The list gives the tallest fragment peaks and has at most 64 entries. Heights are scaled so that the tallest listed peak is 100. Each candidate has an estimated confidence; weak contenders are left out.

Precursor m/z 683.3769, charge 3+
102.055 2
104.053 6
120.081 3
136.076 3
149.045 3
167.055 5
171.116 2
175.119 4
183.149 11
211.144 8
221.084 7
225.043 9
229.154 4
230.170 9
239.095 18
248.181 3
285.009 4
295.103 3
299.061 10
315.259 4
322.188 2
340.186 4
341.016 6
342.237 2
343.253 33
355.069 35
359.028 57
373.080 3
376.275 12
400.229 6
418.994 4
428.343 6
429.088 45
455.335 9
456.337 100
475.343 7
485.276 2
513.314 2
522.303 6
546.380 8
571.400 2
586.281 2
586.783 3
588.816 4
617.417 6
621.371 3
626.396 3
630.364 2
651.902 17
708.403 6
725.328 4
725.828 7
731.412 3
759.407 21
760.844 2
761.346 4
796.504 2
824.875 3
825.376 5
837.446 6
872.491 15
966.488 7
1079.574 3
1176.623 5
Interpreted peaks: 175.119 = y1+ +R, 322.188 = y2+ +F, 522.303 = y4+ +SL, 621.371 = y5+ +V, 708.403 = y6+ +S, 837.446 = y7+ +E, 966.488 = y8+ +E, 1079.574 = y9+ +L, 1176.623 = y10+ +P, 588.816 = y10++, 343.253 = b1+ +(+229.16)-L, 630.364 = b4+ +ETG, 759.407 = b5+ +E, 872.491 = b6+ +L, 315.259 = a1+, 731.412 = a5+, 340.186 = internal ELP, 102.055 = imm. E, 120.081 = imm. F, 230.170 = tag ion
Possible peptides: {"(+229.16)-LETGELPLEESVSLFR": "very strong"}
Modifications: a TMT 6/10/11-plex tag on the N-terminus
Formula: C89[13C]4H151N20[15N]O30
Calculated monoisotopic mass: 2047.1040 Da
Error: +2.4 ppm
Protein match: Exodeoxyribonuclease 7 small subunit (xseB, A0A6P1ZF82)
Position in protein: 25-40
Taxon: Oceanidesulfovibrio marinus
Order not shown by the fragments: E2-G4, S13-L14

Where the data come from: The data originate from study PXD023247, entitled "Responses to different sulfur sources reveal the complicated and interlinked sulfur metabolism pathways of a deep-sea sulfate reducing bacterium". The sample analysed here came from Oceanidesulfovibrio marinus. Recorded for this sample: run type: fraction series; strain: CS1; material: cells. Proteins were proteolysed with trypsin. Fragmentation was carried out by HCD, with Q Exactive Plus as the instrument.